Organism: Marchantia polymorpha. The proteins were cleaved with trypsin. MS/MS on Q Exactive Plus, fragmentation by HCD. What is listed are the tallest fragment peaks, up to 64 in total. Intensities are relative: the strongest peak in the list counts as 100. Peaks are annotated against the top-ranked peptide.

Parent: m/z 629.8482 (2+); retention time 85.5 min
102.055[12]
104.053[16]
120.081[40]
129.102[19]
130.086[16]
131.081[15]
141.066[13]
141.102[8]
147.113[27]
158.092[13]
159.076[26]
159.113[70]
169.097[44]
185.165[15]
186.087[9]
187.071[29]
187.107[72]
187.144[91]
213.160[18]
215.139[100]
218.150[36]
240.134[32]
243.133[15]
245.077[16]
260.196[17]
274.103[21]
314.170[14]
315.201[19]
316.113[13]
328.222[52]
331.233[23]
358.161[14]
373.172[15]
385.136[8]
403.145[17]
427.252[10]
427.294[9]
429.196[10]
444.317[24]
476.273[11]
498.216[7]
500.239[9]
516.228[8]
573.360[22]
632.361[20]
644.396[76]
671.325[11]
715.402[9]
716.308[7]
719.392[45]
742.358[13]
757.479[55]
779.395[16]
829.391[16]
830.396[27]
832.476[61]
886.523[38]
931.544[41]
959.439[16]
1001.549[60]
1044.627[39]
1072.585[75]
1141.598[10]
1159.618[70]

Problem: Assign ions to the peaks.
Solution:
147.113: y1 +K
218.150: y2 +A
331.233: y3 +I
444.317: y4 +L
573.360: y5 +E
644.396: y6 +A
757.479: y7 +L
886.523: y8 +E
1001.549: y9 +D
1072.585: y10 +A
1159.618: y11 +S
187.107: b2 +VS
373.172: b4 +AD
129.102: y1-H2O
130.086: y1-NH3
427.294: y4-NH3
1141.598: y11-H2O
169.097: b2-H2O
240.134: b3-H2O
159.113: a2
131.081: int. SA-CO
141.066: int. SA-H2O
159.076: int. SA
187.071: int. AD
243.133: int. EL
245.077: int. DE
274.103: int. SAD
314.170: int. ELA
316.113: int. ADE
358.161: int. DEL
403.145: int. SADE
427.252: int. LAEL
429.196: int. ADEL
102.055: imm(E)

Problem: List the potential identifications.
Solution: {"VSADELAELIAK": "very high"}
Probably mixed in: TLLVLSGVTDLK/2 at m/z 629.88, with b2 215.139, y2 260.196, b3 328.222, y4 476.273, y6 632.361, y7 719.392, y8 832.476, y9 931.544, y10 1044.627